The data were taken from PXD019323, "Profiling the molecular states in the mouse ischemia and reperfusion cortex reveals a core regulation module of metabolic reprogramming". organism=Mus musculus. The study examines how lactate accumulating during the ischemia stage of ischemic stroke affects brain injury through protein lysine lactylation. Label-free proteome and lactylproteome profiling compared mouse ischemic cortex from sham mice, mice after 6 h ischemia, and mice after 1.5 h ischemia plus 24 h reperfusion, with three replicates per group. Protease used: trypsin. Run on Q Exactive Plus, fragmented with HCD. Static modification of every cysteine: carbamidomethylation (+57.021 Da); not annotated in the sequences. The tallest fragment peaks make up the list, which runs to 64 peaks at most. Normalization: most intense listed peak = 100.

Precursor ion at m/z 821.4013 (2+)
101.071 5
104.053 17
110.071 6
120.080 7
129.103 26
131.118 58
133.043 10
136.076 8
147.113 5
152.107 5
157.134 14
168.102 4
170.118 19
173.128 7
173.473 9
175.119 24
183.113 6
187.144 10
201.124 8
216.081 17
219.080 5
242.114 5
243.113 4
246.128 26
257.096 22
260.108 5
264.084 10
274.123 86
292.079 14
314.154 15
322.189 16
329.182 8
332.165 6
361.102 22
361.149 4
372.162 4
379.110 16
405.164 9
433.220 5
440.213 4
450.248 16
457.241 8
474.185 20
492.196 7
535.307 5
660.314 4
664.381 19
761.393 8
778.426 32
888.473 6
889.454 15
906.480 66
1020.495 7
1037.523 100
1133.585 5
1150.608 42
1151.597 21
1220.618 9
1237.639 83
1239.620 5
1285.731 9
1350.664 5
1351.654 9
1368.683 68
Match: LCMSLMQNK[hydroxyisobutyryl]QFR
Est. probability: 90%
Modified residues: hydroxyisobutyrylation on K9 | Formula: C69H116N20O20S3 | Precursor error: +2.7 ppm | Matched intensity: 76% | Backbone bonds with an ion: 10 of 11 | Protein match: 26S proteasome non-ATPase regulatory subunit 1 (Psmd1, Q3TXS7) | Location: 183-194 | Taxon: Mus musculus
Explained peaks:
101.071,imm Q
104.053,imm M
120.080,imm F
133.043,imm C(cam)
173.128,int. SL-CO
175.119,y1
183.113,int. SL-H2O
201.124,int. SL
219.080,int. MS
246.128,a2
260.108,int. MQ
264.084,int. CM-CO
274.123,b2
292.079,int. CM
314.154,int. MSL-H2O
322.189,y2
329.182,int. NK[hydroxyisobutyryl]
332.165,int. MSL
361.102,int. CMS-H2O
379.110,int. CMS
405.164,b3
433.220,y3-NH3
450.248,y3
457.241,int. QNK[hydroxyisobutyryl]
474.185,b4-H2O
492.196,b4
664.381,y4
761.393,y5-NH3
778.426,y5
889.454,y6-NH3
906.480,y6
1020.495,y7-NH3
1037.523,y7
1133.585,y8-NH3
1150.608,y8
1220.618,y9-NH3
1237.639,y9
1350.664,y10-H2O
1351.654,y10-NH3
1368.683,y10